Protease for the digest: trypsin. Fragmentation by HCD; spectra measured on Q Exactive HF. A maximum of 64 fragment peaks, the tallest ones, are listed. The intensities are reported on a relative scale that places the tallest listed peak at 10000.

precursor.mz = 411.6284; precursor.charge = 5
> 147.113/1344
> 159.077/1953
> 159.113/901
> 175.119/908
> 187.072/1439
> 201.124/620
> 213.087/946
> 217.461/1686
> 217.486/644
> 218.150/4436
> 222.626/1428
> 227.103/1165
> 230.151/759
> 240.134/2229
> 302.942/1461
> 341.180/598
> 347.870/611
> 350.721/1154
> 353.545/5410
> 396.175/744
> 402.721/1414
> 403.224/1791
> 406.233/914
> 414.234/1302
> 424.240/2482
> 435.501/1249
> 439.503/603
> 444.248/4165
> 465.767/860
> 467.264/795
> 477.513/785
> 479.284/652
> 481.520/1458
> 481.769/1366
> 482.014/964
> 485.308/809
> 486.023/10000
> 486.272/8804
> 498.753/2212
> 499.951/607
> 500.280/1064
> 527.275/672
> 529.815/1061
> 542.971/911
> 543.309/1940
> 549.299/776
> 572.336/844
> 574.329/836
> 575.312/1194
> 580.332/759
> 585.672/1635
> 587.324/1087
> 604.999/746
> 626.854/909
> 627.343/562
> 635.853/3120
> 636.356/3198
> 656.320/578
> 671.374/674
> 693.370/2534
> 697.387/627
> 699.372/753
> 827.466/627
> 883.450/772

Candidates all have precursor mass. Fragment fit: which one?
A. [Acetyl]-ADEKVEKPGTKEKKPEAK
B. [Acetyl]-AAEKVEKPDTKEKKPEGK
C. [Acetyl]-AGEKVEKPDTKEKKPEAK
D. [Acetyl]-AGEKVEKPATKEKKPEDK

It is C, [Acetyl]-AGEKVEKPDTKEKKPEAK.

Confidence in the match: fairly high
Annotated peaks: 147.113 = y1; 218.150 = y2; 444.248 = y4; 222.626 = y4^2; 572.336 = y5; 350.721 = y6^2; 479.284 = y8^2; 529.815 = y9^2; 353.545 = y9^3; 587.324 = y10^2; 635.853 = y11^2; 424.240 = y11^3; 542.971 = y14^3; 585.672 = y15^3; 527.275 = b5; 656.320 = b6; 498.753 = b9^2; 201.124 = y2-NH3; 406.233 = y7-H2O^2; 626.854 = y11-H2O^2; 627.343 = y11-NH3^2; 341.180 = int KPD; 414.234 = int GEKV; 485.308 = int KVEK; 699.372 = int PDTKEK; 636.356 = y11^2 isotope